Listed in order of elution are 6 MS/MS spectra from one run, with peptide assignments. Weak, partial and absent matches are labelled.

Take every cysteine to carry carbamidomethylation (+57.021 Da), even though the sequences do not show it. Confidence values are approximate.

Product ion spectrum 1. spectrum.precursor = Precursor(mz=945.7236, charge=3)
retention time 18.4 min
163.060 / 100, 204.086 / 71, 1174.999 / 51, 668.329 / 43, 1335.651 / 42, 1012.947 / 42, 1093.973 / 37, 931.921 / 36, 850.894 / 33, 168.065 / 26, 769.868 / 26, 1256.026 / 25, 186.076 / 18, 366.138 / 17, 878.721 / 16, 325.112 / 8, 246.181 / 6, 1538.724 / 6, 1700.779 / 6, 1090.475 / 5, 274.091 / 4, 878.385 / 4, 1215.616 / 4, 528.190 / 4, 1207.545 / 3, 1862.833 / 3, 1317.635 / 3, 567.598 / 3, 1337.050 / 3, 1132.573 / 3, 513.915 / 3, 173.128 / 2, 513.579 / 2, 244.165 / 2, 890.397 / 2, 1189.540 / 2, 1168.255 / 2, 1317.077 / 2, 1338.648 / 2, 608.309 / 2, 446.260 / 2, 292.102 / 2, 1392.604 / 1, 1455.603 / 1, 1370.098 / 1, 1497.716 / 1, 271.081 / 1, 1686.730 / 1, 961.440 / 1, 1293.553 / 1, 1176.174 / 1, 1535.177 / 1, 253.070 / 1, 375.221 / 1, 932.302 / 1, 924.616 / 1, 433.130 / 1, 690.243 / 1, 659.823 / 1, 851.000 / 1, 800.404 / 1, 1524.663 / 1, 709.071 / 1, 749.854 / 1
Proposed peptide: RNWTEAEVK plus an N-glycan near 1703 Da; its composition is open - 90%
Matched peaks:
163.060 / 100 unassigned, 204.086 / 71 ox HexNAc, 1174.999 / 51 unassigned, 668.329 / 43 Y1++, 1335.651 / 42 Y1, 1012.947 / 42 Y5++, 1093.973 / 37 unassigned, 931.921 / 36 Y4++, 850.894 / 33 Y3++, 168.065 / 26 ox HexNAc-2H2O, 769.868 / 26 Y2++, 1256.026 / 25 unassigned, 186.076 / 18 ox HexNAc-H2O, 366.138 / 17 ox HexHexNAc, 878.721 / 16 unassigned, 325.112 / 8 unassigned, 246.181 / 6 y2, 1538.724 / 6 Y2, 1700.779 / 6 Y3, 1090.475 / 5 unassigned, 274.091 / 4 unassigned, 878.385 / 4 unassigned, 1215.616 / 4 unassigned, 528.190 / 4 ox Hex2HexNAc, 1207.545 / 3 unassigned, 1862.833 / 3 Y4, 1317.635 / 3 unassigned, 567.598 / 3 Y3+++, 1337.050 / 3 unassigned, 1132.573 / 3 Y0, 513.915 / 3 Y2+++ iso1, 173.128 / 2 unassigned, 513.579 / 2 Y2+++, 244.165 / 2 unassigned, 890.397 / 2 unassigned, 1189.540 / 2 unassigned, 1168.255 / 2 unassigned, 1317.077 / 2 unassigned, 1338.648 / 2 unassigned, 608.309 / 2 unassigned, 446.260 / 2 y4, 292.102 / 2 unassigned, 1392.604 / 1 unassigned, 1455.603 / 1 unassigned, 1370.098 / 1 unassigned, 1497.716 / 1 unassigned, 271.081 / 1 unassigned, 1686.730 / 1 unassigned, 961.440 / 1 unassigned, 1293.553 / 1 unassigned, 1176.174 / 1 unassigned, 1535.177 / 1 unassigned, 253.070 / 1 unassigned, 375.221 / 1 y3, 932.302 / 1 unassigned, 924.616 / 1 unassigned, 433.130 / 1 unassigned, 690.243 / 1 unassigned, 659.823 / 1 unassigned, 851.000 / 1 unassigned, 800.404 / 1 unassigned, 1524.663 / 1 unassigned, 709.071 / 1 unassigned, 749.854 / 1 unassigned

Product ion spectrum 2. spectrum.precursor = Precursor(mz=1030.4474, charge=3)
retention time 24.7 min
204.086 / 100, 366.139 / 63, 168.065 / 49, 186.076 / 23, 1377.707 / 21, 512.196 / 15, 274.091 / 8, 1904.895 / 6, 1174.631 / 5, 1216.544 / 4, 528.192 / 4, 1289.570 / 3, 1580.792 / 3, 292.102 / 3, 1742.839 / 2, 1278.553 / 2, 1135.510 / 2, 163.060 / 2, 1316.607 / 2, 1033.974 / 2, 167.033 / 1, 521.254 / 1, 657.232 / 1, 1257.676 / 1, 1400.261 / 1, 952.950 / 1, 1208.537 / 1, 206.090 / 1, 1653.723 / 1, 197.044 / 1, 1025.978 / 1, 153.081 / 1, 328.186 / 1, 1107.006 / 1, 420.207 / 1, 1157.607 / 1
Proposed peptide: IVDVNLTSEGK, glycosylated (about 1915 Da of glycan, composition uncertain) - 90%
Matched peaks:
204.086 / 100 ox HexNAc, 366.139 / 63 ox HexHexNAc, 168.065 / 49 ox HexNAc-2H2O, 186.076 / 23 ox HexNAc-H2O, 1377.707 / 21 Y1, 512.196 / 15 ox HexHexNAcFuc, 274.091 / 8 unassigned, 1904.895 / 6 Y4, 1174.631 / 5 Y0, 1216.544 / 4 unassigned, 528.192 / 4 ox Hex2HexNAc, 1289.570 / 3 unassigned, 1580.792 / 3 Y2, 292.102 / 3 unassigned, 1742.839 / 2 Y3, 1278.553 / 2 unassigned, 1135.510 / 2 unassigned, 163.060 / 2 unassigned, 1316.607 / 2 unassigned, 1033.974 / 2 Y5++, 167.033 / 1 unassigned, 521.254 / 1 y5, 657.232 / 1 unassigned, 1257.676 / 1 unassigned, 1400.261 / 1 unassigned, 952.950 / 1 Y4++, 1208.537 / 1 unassigned, 206.090 / 1 unassigned, 1653.723 / 1 unassigned, 197.044 / 1 unassigned, 1025.978 / 1 unassigned, 153.081 / 1 unassigned, 328.186 / 1 b3, 1107.006 / 1 unassigned, 420.207 / 1 y4, 1157.607 / 1 unassigned

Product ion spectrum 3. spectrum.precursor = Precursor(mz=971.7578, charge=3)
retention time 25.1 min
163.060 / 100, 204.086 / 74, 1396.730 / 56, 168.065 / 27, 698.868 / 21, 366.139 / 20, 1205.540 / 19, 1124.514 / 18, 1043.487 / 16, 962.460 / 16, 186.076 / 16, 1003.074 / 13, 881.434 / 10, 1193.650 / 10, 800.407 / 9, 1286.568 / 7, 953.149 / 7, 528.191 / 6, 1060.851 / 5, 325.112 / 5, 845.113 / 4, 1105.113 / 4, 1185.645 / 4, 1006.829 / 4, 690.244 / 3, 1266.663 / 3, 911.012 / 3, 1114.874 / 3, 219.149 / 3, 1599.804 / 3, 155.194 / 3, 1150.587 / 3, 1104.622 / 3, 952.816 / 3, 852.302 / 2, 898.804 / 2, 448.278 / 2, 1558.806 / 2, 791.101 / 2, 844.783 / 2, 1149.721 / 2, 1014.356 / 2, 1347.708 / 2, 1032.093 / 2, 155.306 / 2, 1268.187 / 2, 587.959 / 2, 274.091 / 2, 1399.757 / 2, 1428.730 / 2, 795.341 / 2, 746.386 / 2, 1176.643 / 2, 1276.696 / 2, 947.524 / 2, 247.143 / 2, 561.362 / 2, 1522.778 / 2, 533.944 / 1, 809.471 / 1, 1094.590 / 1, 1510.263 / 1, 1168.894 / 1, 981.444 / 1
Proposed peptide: DQLNITLSK plus an N-glycan near 1882 Da; its composition is open - 90%
Matched peaks:
163.060 / 100 unassigned, 204.086 / 74 ox HexNAc, 1396.730 / 56 unassigned, 168.065 / 27 ox HexNAc-2H2O, 698.868 / 21 unassigned, 366.139 / 20 ox HexHexNAc, 1205.540 / 19 unassigned, 1124.514 / 18 unassigned, 1043.487 / 16 unassigned, 962.460 / 16 Y5++, 186.076 / 16 ox HexNAc-H2O, 1003.074 / 13 unassigned, 881.434 / 10 Y4++, 1193.650 / 10 unassigned, 800.407 / 9 Y3++, 1286.568 / 7 unassigned, 953.149 / 7 unassigned, 528.191 / 6 ox Hex2HexNAc, 1060.851 / 5 unassigned, 325.112 / 5 unassigned, 845.113 / 4 unassigned, 1105.113 / 4 unassigned, 1185.645 / 4 unassigned, 1006.829 / 4 unassigned, 690.244 / 3 unassigned, 1266.663 / 3 unassigned, 911.012 / 3 unassigned, 1114.874 / 3 unassigned, 219.149 / 3 unassigned, 1599.804 / 3 Y3, 155.194 / 3 unassigned, 1150.587 / 3 unassigned, 1104.622 / 3 unassigned, 952.816 / 3 unassigned, 852.302 / 2 unassigned, 898.804 / 2 unassigned, 448.278 / 2 y4, 1558.806 / 2 unassigned, 791.101 / 2 unassigned, 844.783 / 2 unassigned, 1149.721 / 2 unassigned, 1014.356 / 2 unassigned, 1347.708 / 2 unassigned, 1032.093 / 2 unassigned, 155.306 / 2 unassigned, 1268.187 / 2 unassigned, 587.959 / 2 Y4+++, 274.091 / 2 ox NeuAc-H2O, 1399.757 / 2 unassigned, 1428.730 / 2 unassigned, 795.341 / 2 unassigned, 746.386 / 2 unassigned, 1176.643 / 2 unassigned, 1276.696 / 2 unassigned, 947.524 / 2 unassigned, 247.143 / 2 unassigned, 561.362 / 2 y5, 1522.778 / 2 unassigned, 533.944 / 1 unassigned, 809.471 / 1 unassigned, 1094.590 / 1 unassigned, 1510.263 / 1 unassigned, 1168.894 / 1 unassigned, 981.444 / 1 unassigned

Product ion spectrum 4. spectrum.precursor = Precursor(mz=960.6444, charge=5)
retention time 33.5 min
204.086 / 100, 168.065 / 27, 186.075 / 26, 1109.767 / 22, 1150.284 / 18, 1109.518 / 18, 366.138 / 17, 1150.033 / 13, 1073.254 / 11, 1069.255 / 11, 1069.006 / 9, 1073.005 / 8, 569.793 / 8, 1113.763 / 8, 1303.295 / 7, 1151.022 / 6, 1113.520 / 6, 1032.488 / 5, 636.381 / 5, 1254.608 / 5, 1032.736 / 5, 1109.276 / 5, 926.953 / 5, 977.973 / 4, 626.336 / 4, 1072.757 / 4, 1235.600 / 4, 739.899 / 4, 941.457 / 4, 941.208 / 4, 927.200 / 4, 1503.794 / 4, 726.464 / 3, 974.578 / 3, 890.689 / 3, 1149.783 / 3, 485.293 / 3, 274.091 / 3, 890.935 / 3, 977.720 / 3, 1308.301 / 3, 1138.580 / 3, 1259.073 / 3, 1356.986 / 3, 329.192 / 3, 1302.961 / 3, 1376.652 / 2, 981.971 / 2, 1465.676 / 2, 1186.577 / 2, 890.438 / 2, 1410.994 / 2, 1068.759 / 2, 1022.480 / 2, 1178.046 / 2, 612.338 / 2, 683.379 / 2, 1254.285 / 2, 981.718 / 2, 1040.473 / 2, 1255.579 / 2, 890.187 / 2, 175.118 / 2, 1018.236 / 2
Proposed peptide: FRVPLLHCDLINPGAQNISNCTYADRPGR plus an N-glycan of composition HexNAc4Hex3Fuc1 (+1444.534 Da), site not determined - 90%
Matched peaks:
204.086 / 100 ox HexNAc, 168.065 / 27 ox HexNAc-2H2O, 186.075 / 26 ox HexNAc-H2O, 1109.767 / 22 unassigned, 1150.284 / 18 unassigned, 1109.518 / 18 unassigned, 366.138 / 17 ox HexHexNAc, 1150.033 / 13 unassigned, 1073.254 / 11 unassigned, 1069.255 / 11 unassigned, 1069.006 / 9 unassigned, 1073.005 / 8 unassigned, 569.793 / 8 b9++, 1113.763 / 8 unassigned, 1303.295 / 7 Y2+Fuc+++ iso1, 1151.022 / 6 unassigned, 1113.520 / 6 unassigned, 1032.488 / 5 unassigned, 636.381 / 5 unassigned, 1254.608 / 5 unassigned, 1032.736 / 5 unassigned, 1109.276 / 5 unassigned, 926.953 / 5 unassigned, 977.973 / 4 unassigned, 626.336 / 4 b10++, 1072.757 / 4 unassigned, 1235.600 / 4 unassigned, 739.899 / 4 b12++, 941.457 / 4 unassigned, 941.208 / 4 unassigned, 927.200 / 4 unassigned, 1503.794 / 4 unassigned, 726.464 / 3 b6, 974.578 / 3 unassigned, 890.689 / 3 Y1++++ iso2, 1149.783 / 3 unassigned, 485.293 / 3 y4, 274.091 / 3 unassigned, 890.935 / 3 Y1++++ iso3, 977.720 / 3 unassigned, 1308.301 / 3 Y3+++, 1138.580 / 3 b9, 1259.073 / 3 unassigned, 1356.986 / 3 unassigned, 329.192 / 3 y3, 1302.961 / 3 Y2+Fuc+++, 1376.652 / 2 unassigned, 981.971 / 2 unassigned, 1465.676 / 2 unassigned, 1186.577 / 2 Y1+++, 890.438 / 2 Y1++++ iso1, 1410.994 / 2 unassigned, 1068.759 / 2 unassigned, 1022.480 / 2 unassigned, 1178.046 / 2 unassigned, 612.338 / 2 unassigned, 683.379 / 2 unassigned, 1254.285 / 2 Y2+++, 981.718 / 2 unassigned, 1040.473 / 2 unassigned, 1255.579 / 2 unassigned, 890.187 / 2 Y1++++, 175.118 / 2 y1, 1018.236 / 2 unassigned

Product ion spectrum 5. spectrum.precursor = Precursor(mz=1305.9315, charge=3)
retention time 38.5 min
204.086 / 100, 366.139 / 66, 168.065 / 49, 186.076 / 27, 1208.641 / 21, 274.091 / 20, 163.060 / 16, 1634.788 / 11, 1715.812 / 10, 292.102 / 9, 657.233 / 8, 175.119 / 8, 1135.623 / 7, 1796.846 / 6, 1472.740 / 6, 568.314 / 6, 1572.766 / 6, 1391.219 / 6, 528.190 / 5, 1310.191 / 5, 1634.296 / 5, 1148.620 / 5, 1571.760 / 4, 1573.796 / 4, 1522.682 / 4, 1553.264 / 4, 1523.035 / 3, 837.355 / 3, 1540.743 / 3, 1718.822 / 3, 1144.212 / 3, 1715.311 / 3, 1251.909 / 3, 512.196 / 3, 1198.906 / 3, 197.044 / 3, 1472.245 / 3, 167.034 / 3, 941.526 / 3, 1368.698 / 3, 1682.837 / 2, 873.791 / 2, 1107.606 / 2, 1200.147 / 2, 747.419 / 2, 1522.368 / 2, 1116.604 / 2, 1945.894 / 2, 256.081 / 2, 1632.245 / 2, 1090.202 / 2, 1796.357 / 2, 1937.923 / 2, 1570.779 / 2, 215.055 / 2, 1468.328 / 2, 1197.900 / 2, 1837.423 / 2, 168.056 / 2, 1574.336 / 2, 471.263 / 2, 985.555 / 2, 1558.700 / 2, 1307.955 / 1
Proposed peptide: not identified

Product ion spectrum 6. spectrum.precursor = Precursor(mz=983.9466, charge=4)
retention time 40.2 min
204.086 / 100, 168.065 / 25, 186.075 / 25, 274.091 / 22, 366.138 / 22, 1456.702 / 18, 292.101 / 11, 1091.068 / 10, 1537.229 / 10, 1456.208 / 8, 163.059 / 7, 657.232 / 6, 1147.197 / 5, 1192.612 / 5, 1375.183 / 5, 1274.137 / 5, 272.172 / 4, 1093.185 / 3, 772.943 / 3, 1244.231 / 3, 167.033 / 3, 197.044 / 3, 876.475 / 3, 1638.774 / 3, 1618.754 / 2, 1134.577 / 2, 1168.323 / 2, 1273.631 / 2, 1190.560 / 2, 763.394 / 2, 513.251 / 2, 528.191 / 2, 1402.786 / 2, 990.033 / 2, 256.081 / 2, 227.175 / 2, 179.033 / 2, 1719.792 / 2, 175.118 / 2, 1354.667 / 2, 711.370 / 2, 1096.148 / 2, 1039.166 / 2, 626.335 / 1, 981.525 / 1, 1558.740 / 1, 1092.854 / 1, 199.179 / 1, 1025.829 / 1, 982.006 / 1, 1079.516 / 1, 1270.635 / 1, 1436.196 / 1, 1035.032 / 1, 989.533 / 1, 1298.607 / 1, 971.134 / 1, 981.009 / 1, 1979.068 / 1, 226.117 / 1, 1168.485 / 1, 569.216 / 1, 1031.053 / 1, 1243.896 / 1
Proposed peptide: NSFN(+1954.70)ISNLLVLHLSHNR - 90%
Theoretical neutral mass: 3931.7580 Da
Matched peaks:
204.086 / 100 ox HexNAc, 168.065 / 25 ox HexNAc-2H2O, 186.075 / 25 ox HexNAc-H2O, 274.091 / 22 ox NeuAc-H2O, 366.138 / 22 ox HexHexNAc, 1456.702 / 18 unassigned, 292.101 / 11 ox NeuAc, 1091.068 / 10 Y1++, 1537.229 / 10 unassigned, 1456.208 / 8 unassigned, 163.059 / 7 unassigned, 657.232 / 6 ox HexHexNAcNeuAc, 1147.197 / 5 unassigned, 1192.612 / 5 Y2++, 1375.183 / 5 unassigned, 1274.137 / 5 Y3++ iso1, 272.172 / 4 unassigned, 1093.185 / 3 unassigned, 772.943 / 3 unassigned, 1244.231 / 3 unassigned, 167.033 / 3 unassigned, 197.044 / 3 unassigned, 876.475 / 3 y7, 1638.774 / 3 unassigned, 1618.754 / 2 unassigned, 1134.577 / 2 unassigned, 1168.323 / 2 unassigned, 1273.631 / 2 Y3++, 1190.560 / 2 unassigned, 763.394 / 2 y6, 513.251 / 2 y4, 528.191 / 2 ox Hex2HexNAc, 1402.786 / 2 y12, 990.033 / 2 Y0++ iso1, 256.081 / 2 unassigned, 227.175 / 2 LL internal, 179.033 / 2 unassigned, 1719.792 / 2 unassigned, 175.118 / 2 y1, 1354.667 / 2 Y4++, 711.370 / 2 unassigned, 1096.148 / 2 unassigned, 1039.166 / 2 unassigned, 626.335 / 1 y5, 981.525 / 1 unassigned, 1558.740 / 1 unassigned, 1092.854 / 1 unassigned, 199.179 / 1 LL-CO internal, 1025.829 / 1 unassigned, 982.006 / 1 unassigned, 1079.516 / 1 unassigned, 1270.635 / 1 unassigned, 1436.196 / 1 unassigned, 1035.032 / 1 unassigned, 989.533 / 1 Y0++, 1298.607 / 1 unassigned, 971.134 / 1 unassigned, 981.009 / 1 unassigned, 1979.068 / 1 unassigned, 226.117 / 1 unassigned, 1168.485 / 1 unassigned, 569.216 / 1 unassigned, 1031.053 / 1 unassigned, 1243.896 / 1 unassigned

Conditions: Proteolysis: trypsin. Tandem mass spectra were obtained by HCD.